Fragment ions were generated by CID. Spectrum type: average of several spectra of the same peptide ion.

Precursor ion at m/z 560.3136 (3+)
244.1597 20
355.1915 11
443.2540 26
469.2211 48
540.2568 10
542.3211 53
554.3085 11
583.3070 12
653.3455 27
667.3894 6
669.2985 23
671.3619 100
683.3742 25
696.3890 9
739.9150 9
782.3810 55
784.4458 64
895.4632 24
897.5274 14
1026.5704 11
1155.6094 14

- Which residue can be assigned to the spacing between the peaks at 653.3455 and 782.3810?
  Delta = 129.0355; match: glutamate (E) (residue mass 129.0426).

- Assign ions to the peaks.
  244.1597 [y(2) +PK]; 443.2540 [y(4) +AQ]; 542.3211 [y(5) +V]; 671.3619 [y(6) +E]; 784.4458 [y(7) +L]; 897.5274 [y(8) +I]; 1026.5704 [y(9) +E]; 1155.6094 [y(10) +E]; 683.3742 [y(12) 2+ +PI]; 739.9150 [y(13) 2+ +I]; 653.3455 [b(6)]; 782.3810 [b(7) +E]; 895.4632 [b(8) +I]; 355.1915 [y(3)-NH3]; 469.2211 [int(PIEE)]

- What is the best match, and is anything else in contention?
  AEIPIEEILEVAQPK
Conf.: 0.99

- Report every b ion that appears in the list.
  b6, b7 and b8.

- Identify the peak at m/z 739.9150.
  Identity of m/z 739.9150: y(13) 2+ - the last 13 residues (IPIEEILEVAQPK), charge 2+.